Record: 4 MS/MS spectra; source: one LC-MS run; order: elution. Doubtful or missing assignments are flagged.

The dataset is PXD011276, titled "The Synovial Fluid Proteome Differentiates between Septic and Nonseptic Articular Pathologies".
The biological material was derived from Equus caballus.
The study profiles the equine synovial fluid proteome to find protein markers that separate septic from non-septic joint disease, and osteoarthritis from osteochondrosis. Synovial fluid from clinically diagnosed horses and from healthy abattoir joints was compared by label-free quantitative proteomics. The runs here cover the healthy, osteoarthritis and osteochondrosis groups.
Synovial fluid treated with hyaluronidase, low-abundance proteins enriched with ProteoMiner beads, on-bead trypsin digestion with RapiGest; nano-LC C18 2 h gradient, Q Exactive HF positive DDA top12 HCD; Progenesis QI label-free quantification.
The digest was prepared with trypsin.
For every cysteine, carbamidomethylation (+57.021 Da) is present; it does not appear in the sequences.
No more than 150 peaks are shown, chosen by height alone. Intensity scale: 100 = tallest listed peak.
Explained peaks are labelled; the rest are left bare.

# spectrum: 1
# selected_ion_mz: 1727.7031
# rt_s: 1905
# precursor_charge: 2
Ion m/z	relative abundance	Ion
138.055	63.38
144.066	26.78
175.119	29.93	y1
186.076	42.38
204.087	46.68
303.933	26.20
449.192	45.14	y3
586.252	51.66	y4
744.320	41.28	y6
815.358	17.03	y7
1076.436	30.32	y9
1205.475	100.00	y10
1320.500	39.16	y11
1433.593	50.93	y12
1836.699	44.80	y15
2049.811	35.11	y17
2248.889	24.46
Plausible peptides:
1) IQCATGYEQSEHNVCQDIDECTAGTHNCR picked at isotope +1 (confidence 0.85)
PTMs: only the fixed ones | Share of listed intensity explained: 68%

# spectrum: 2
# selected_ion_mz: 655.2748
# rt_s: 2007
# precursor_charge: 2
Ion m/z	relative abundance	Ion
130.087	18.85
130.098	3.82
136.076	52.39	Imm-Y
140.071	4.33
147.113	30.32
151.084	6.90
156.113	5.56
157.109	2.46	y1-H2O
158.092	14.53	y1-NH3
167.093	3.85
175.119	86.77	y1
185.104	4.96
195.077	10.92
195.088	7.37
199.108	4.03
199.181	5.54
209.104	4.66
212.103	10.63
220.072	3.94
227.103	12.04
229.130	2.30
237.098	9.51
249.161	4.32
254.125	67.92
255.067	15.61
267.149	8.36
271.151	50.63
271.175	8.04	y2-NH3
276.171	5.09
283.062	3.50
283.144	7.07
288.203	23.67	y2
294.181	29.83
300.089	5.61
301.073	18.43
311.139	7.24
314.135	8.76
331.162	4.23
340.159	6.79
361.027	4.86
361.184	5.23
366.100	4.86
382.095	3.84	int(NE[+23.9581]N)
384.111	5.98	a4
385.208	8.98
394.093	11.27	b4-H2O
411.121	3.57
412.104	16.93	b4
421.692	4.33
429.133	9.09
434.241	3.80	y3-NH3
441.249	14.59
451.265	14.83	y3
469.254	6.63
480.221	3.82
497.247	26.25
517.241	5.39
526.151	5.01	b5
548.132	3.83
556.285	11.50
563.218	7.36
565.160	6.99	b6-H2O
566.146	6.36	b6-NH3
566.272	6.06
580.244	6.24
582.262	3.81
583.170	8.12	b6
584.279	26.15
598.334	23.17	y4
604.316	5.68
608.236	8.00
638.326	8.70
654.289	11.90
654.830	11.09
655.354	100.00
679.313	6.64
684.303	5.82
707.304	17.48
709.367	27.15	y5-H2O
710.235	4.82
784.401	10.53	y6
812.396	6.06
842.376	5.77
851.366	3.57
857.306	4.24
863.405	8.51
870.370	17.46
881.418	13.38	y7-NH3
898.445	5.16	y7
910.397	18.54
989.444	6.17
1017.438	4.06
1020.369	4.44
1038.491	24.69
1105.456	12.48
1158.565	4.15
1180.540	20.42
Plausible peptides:
1) SGNENGEFYLR with an aluminium ion in place of three protons (+23.958 Da); the site is not settled (confidence 0.90)

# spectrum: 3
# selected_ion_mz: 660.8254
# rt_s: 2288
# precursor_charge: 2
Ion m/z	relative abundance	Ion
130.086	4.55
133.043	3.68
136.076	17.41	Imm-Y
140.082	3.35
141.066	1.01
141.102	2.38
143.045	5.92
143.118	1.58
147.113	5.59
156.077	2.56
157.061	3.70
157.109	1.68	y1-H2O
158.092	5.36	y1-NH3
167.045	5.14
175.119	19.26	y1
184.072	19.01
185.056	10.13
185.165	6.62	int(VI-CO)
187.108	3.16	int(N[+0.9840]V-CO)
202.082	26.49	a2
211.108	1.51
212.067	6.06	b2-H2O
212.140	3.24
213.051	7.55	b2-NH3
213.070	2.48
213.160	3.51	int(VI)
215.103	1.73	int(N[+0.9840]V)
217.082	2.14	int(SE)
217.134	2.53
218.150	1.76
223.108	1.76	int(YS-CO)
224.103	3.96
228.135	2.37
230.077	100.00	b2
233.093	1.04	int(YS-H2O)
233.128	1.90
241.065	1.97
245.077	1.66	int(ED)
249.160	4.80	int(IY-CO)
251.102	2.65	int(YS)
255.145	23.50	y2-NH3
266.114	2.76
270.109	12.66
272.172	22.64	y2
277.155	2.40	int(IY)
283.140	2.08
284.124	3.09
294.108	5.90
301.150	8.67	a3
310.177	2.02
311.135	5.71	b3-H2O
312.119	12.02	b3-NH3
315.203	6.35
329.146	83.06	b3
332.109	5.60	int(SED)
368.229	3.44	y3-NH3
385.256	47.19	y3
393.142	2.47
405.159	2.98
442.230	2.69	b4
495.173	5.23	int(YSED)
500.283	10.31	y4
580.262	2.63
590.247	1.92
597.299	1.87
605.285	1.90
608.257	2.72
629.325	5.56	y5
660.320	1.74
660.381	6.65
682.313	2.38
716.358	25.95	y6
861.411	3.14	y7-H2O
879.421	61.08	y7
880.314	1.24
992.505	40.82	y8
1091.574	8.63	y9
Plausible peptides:
1) NN[+0.9840]VIYSEDLPR (confidence 0.50)
2) N[+0.9840]NVIYSEDLPR (confidence 0.45)

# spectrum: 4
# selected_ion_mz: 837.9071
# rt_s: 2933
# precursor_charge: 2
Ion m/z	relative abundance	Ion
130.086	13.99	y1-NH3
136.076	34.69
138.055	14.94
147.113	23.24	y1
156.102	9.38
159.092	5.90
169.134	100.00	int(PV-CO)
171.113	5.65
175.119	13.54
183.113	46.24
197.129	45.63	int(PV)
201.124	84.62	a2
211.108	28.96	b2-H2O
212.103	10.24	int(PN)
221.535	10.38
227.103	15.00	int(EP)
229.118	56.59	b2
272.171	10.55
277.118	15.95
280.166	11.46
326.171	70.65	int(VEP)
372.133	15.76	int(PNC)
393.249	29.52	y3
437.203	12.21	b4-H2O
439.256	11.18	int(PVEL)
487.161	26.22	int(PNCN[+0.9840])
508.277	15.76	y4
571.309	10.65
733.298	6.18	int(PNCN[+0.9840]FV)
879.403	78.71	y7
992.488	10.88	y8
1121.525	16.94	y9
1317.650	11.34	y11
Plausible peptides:
1) EVEPVELPNCN[+0.9840]FVK (confidence 0.95)
PTMs: deamidation on N11 | Share of listed intensity explained: 78%